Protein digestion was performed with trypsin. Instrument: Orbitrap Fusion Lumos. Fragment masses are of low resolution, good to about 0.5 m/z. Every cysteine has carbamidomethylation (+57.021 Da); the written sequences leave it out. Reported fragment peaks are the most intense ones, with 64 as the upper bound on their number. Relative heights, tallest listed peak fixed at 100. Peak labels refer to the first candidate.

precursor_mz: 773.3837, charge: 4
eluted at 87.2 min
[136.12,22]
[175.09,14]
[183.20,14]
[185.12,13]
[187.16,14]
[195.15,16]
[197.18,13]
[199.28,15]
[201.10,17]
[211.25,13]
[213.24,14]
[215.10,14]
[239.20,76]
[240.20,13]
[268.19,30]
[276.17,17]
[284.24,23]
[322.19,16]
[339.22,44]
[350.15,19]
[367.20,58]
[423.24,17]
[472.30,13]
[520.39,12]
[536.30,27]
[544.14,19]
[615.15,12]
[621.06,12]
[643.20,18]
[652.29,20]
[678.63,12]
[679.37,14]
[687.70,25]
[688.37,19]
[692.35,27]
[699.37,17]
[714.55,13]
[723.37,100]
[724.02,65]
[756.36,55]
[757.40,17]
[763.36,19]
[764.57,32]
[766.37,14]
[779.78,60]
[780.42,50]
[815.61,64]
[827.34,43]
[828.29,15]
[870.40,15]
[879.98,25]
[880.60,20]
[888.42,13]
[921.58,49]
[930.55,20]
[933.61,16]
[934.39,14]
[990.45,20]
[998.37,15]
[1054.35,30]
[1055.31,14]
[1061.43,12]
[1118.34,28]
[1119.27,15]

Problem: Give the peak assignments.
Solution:
ion	m/z
y1+ +R	175.09
y2+ +T	276.17
y3+ +M(ox)	423.24
y4+ +L	536.30
y5+ +Y	699.37
y6+ +G	756.36
y7+ +A	827.34
y9+ +SM(ox)	1061.43
b2+ +TH	239.20
b3+ +Q	367.20
b13++	652.29
b15++ +AA	723.37
b16++ +L	779.78
b17++ +A	815.61
b18++ +E	879.98
b19++ +T	930.55
b7-H2O+	763.36
b15-H2O++	714.55
b19-H2O++	921.58
a3+	339.22
b3-NH3+ or y5++	350.15
imm(Y)	136.12
y6+ isotope	757.40
y7+ isotope	828.29

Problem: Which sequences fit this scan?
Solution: {"THQPFGLLHGGASAALAETLGSM(ox)AGYLM(ox)TR": 0.99}

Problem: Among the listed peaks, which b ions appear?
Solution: b2, b3, b13, b15, b16, b17, b18 and b19.